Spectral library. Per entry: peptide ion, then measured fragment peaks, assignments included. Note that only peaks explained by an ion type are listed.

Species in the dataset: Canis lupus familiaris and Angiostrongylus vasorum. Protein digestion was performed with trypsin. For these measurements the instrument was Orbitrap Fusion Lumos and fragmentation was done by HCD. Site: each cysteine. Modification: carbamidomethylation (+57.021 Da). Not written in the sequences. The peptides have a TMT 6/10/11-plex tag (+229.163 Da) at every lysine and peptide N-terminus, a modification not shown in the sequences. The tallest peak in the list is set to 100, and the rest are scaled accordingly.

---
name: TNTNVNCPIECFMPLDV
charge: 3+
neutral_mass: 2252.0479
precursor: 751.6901
masses: [1033.493,660.351,873.462,759.418,326.170,443.250,233.112,1005.500,340.186,120.080,230.170,546.308,445.260,133.043,1130.547,731.426]
heights: [100.0,86.6,72.1,71.5,52.2,40.9,39.0,32.1,26.7,25.5,21.7,21.1,19.2,16.0,14.2,11.9]
ann: ["b7","b4","b6","b5","internal PLD","y4","y2","a7","internal PIE","imm(F)","intact tag","b3","b2","imm(C(cam))","b8","a5"]
Assignment confidence: secure